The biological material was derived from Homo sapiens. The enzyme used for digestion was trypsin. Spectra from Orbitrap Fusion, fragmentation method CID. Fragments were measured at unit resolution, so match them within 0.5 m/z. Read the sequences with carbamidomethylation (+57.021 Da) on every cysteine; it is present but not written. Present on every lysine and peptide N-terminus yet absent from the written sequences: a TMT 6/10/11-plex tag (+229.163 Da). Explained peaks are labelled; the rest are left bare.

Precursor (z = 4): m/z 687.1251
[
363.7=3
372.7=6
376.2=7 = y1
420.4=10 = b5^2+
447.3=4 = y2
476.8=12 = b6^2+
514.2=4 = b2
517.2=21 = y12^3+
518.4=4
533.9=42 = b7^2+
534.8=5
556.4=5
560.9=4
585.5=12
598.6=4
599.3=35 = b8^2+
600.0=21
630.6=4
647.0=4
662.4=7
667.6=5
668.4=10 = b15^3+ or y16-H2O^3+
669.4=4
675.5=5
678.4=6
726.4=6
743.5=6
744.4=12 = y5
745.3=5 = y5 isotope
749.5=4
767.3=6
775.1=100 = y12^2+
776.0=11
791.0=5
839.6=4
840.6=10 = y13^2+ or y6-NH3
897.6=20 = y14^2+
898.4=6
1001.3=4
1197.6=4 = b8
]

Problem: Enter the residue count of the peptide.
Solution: Residues: 20.

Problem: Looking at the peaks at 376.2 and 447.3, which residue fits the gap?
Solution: A difference of 71.1 is observed; it matches alanine (A), residue mass 71.0.

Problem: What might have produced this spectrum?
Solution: HFPDILNMPSELQHLPEAAK
Confidence: confident

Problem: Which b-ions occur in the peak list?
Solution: b2, b5, b6, b7 and b8.

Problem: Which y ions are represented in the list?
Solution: y1, y2, y5, y12 and y14.

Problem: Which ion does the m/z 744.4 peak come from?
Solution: m/z 744.4 is assigned as y5, that is, the last 5 residues (PEAAK), charge 1+.

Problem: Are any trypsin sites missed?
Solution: No site was missed.